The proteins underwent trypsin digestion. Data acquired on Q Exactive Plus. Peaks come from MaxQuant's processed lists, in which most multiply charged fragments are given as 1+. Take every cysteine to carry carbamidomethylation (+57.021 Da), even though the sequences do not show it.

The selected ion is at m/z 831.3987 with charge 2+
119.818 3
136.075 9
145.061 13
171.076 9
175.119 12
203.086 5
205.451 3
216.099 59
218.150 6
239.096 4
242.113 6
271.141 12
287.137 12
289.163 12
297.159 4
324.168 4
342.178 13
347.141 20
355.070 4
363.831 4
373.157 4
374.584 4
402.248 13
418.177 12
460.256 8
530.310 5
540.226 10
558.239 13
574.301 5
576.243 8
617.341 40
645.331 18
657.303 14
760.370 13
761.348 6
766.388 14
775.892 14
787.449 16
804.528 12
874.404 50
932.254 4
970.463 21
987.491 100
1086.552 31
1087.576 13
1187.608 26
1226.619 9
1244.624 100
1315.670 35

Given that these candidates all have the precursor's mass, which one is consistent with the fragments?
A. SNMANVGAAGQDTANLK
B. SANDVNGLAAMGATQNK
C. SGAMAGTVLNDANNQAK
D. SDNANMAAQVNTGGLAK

SGAMAGTVLNDANNQAK, labeled C.

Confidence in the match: high
Peaks accounted for: 145.061 b2, 203.086 int(AM), 216.099 b3, 218.150 y2, 347.141 b4, 418.177 b5, 460.256 y4, 558.239 b7-18, 574.301 y5, 576.243 b7, 645.331 y6, 657.303 b8-18, 760.370 y7, 874.404 y8, 970.463 y9-17, 987.491 y9, 1086.552 y10, 1187.608 y11, 1226.619 y12-18, 1244.624 y12, 1315.670 y13